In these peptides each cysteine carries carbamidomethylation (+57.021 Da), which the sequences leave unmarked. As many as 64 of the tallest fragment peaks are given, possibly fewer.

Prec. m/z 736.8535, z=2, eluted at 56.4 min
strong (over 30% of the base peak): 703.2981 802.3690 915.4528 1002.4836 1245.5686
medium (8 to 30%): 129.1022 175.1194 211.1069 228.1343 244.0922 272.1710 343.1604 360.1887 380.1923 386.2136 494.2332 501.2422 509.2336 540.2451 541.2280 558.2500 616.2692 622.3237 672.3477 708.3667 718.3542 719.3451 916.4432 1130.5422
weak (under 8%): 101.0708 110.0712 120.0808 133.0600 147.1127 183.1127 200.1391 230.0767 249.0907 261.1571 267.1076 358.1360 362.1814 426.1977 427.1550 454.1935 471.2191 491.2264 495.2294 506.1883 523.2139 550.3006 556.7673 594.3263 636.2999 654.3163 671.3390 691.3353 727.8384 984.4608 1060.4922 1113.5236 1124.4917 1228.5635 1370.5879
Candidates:
* LNDQSLVSDDNPR	firm, 99%
Modified residues: none | Chemical formula: C59H97N19O25 | Error: +1.5 ppm | Bond coverage: 11 of 12 | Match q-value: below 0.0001 | Precursor neutral mass: 1471.692 Da | Residues whose order the peaks leave open: L1-N2
Marked peaks: 101.0708 imm Q | 175.1194 y1+ | 200.1391 a2+ | 211.1069 b2-NH3+ | 228.1343 b2+ | 230.0767 internal ND | 244.0922 internal DQ | 272.1710 y2+ | 343.1604 b3+ | 358.1360 internal NDQ | 386.2136 y3+ | 454.1935 b4-NH3+ | 471.2191 b4+ | 501.2422 y4+ | 540.2451 b5-H2O+ | 541.2280 b5-NH3+ | 556.7673 y10-H2O++ | 558.2500 b5+ | 616.2692 y5+ | 671.3390 b6+ | 703.2981 y6+ | 802.3690 y7+ | 915.4528 y8+ | 1002.4836 y9+ | 1113.5236 y10-NH3+ | 1130.5422 y10+ | 1245.5686 y11+

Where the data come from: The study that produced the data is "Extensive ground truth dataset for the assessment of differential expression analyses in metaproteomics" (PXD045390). Enzymatic digestion was performed using trypsin. Acquisition details: instrument Orbitrap Exploris 480, fragmentation HCD.